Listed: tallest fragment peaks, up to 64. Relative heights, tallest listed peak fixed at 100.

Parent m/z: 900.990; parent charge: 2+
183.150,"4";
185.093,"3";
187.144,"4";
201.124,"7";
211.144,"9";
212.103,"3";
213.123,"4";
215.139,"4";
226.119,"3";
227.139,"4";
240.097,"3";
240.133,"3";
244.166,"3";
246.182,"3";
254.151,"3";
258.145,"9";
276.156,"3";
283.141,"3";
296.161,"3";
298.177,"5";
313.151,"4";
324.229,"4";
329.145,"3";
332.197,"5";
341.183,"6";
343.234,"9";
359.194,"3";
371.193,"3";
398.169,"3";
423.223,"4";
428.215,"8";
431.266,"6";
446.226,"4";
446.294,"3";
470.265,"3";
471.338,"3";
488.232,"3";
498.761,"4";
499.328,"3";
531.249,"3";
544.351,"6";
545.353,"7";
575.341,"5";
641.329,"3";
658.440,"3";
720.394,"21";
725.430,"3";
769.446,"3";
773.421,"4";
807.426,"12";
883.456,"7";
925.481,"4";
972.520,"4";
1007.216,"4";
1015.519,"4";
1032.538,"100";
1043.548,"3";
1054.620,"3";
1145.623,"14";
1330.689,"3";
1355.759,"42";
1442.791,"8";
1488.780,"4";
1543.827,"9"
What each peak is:
- 276.16: y2 +EK
- 423.22: y3 +F
- 720.39: y6 +PSL
- 807.43: y7 +S
- 1032.54: y9 +PQ
- 1145.62: y10 +L
- 1355.76: y12 +PL
- 1442.79: y13 +S
- 1543.83: y14 +T
- 258.15: b3 +SAV
- 359.19: b4 +T
- 446.23: b5 +S
- 769.45: b8 +PLL
- 1015.52: y9-NH3
- 240.13: b3-H2O
- 341.18: b4-H2O
- 428.22: b5-H2O
- 183.15: PL-CO internal
- 185.09: SP internal
- 201.12: VT internal
- 211.14: PL internal
- 226.12: PQ internal
- 298.18: SPL internal
- 313.15: PQS internal
- 324.23: PLL internal
Rank 1: SAVTSPLLPQSPSLFEK (confidence 99%)
Modified residues: none
Formula: C82H133N19O26
Monoisotopic mass: 1799.9669 Da
Cleavages seen: 9 of 16
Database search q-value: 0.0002
Protein: Protein BNI1 (BNI1, P41832)
Protein positions: 1334-1350
Neutral mass: 1799.965 Da
Order taken from the database: S1-V3, P6-L7, P9-Q10, P12-L14, E16-K17

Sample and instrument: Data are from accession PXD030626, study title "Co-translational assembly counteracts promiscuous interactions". Biological source: Saccharomyces cerevisiae. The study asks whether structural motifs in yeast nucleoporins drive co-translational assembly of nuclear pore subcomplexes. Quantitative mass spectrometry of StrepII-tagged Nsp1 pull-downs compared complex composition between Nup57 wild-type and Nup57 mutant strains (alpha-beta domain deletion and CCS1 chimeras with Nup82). Sample details: material: affinity pull-down eluate. Proteolysis: trypsin. Measured on Orbitrap Fusion Lumos. Fragments with a clear isotope pattern were recalculated as singly charged ions.